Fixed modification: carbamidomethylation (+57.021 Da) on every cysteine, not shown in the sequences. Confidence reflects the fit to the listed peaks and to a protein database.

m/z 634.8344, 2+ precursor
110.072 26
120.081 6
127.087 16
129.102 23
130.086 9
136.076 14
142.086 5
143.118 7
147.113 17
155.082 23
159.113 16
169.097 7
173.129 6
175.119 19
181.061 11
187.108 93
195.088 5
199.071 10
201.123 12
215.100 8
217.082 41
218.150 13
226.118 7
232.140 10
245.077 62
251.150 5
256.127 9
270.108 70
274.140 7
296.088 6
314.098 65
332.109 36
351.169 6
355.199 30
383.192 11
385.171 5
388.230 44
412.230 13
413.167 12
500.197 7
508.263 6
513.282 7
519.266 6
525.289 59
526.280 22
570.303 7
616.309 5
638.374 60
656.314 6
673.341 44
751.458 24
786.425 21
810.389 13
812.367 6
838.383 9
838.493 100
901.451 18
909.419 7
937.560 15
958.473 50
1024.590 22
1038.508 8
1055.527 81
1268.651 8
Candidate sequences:
1) DESVSILHGVGR | 99%
Molecular formula: C53H89N17O19; Theoretical neutral mass: 1267.6521 Da; Mass error: +1.7 ppm; Matched intensity: 55%; Bonds covered: 9 of 11; Neutral mass: 1267.654 Da; Order taken from the database: D1-E2, G9-V10
Ion assignments:
- 175.12: y1
- 232.14: y2
- 388.23: y4
- 525.29: y5
- 638.37: y6
- 751.46: y7
- 838.49: y8
- 937.56: y9
- 1024.59: y10
- 245.08: b2
- 332.11: b3
- 519.27: b10++
- 508.26: y5-NH3
- 314.10: b3-H2O
- 413.17: b4-H2O
- 500.20: b5-H2O
- 217.08: a2
- 159.11: SV-CO internal
- 169.10: SV-H2O internal
- 173.13: SI-CO internal
- 187.11: SV internal
- 195.09: HG internal
- 201.12: SI internal
- 251.15: LH internal
- 256.13: SVS-H2O internal
- 274.14: SVS internal
- 110.07: immonium H

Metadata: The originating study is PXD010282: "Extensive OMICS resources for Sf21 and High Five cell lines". The study's record names Spodoptera frugiperda and Trichoplusia ni. Experimental condition: strain: Sf21; material: cells; extract: tryptic peptides, high pH reversed-phase prefractionated; method: MaxQuant Andromeda peak list, HCD FTMS. The digesting enzyme was trypsin. Processing: isotope clusters collapsed and converted to charge 1; other peaks left as measured.